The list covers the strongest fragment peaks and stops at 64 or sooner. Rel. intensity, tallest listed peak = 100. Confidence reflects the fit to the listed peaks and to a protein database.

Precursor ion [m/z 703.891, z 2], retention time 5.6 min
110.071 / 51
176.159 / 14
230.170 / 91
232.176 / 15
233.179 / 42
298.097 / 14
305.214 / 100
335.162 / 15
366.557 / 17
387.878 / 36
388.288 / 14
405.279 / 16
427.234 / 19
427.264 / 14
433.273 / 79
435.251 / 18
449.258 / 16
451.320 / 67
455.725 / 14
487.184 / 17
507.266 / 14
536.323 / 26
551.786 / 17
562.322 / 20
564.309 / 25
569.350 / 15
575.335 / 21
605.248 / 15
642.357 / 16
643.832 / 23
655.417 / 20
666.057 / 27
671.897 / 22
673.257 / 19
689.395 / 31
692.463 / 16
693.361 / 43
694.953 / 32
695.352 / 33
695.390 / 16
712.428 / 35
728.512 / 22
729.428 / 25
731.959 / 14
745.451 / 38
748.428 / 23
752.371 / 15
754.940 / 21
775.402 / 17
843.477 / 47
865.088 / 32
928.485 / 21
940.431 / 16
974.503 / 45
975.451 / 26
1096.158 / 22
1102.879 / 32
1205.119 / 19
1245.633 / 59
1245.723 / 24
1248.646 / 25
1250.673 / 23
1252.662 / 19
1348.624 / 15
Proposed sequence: [+304.2071]-QMMGGFK[+304.2071]
ID confidence: 98%
Mods: a TMTpro tag on the N-terminus and a TMTpro tag on K7
Formula: C50[13C]14H105N11[15N]4O15S2
Intensity explained: 30%
Backbone bonds with an ion: 5 of 6
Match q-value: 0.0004
Protein's organism: Homo sapiens
Interpreted peaks:
110.071 / 51 [none]
176.159 / 14 [none]
230.170 / 91 [none]
232.176 / 15 [none]
233.179 / 42 [none]
298.097 / 14 [none]
305.214 / 100 [whole tag]
335.162 / 15 [none]
366.557 / 17 [none]
387.878 / 36 [none]
388.288 / 14 [none]
405.279 / 16 [a1]
427.234 / 19 [none]
427.264 / 14 [none]
433.273 / 79 [b1]
435.251 / 18 [none]
449.258 / 16 [none]
451.320 / 67 [y1]
455.725 / 14 [none]
487.184 / 17 [none]
507.266 / 14 [none]
536.323 / 26 [a2]
551.786 / 17 [none]
562.322 / 20 [none]
564.309 / 25 [b2]
569.350 / 15 [none]
575.335 / 21 [none]
605.248 / 15 [none]
642.357 / 16 [none]
643.832 / 23 [none]
655.417 / 20 [y3]
666.057 / 27 [none]
671.897 / 22 [none]
673.257 / 19 [none]
689.395 / 31 [none]
692.463 / 16 [none]
693.361 / 43 [none]
694.953 / 32 [none]
695.352 / 33 [b3]
695.390 / 16 [prec-NH3++]
712.428 / 35 [y4]
728.512 / 22 [none]
729.428 / 25 [none]
731.959 / 14 [none]
745.451 / 38 [none]
748.428 / 23 [none]
752.371 / 15 [b4]
754.940 / 21 [none]
775.402 / 17 [none]
843.477 / 47 [y5]
865.088 / 32 [none]
928.485 / 21 [none]
940.431 / 16 [none]
974.503 / 45 [y6]
975.451 / 26 [none]
1096.158 / 22 [none]
1102.879 / 32 [none]
1205.119 / 19 [none]
1245.633 / 59 [none]
1245.723 / 24 [none]
1248.646 / 25 [none]
1250.673 / 23 [none]
1252.662 / 19 [none]
1348.624 / 15 [none]

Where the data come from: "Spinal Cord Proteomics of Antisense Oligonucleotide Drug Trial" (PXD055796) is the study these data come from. Sampled organism(s): Homo sapiens. Conditions of this sample: run type: fraction series; material: spinal cord tissue; extract: high-pH reversed-phase peptide fraction; fraction: 23. The digest was prepared with trypsin. Measured on Orbitrap Astral (HCD).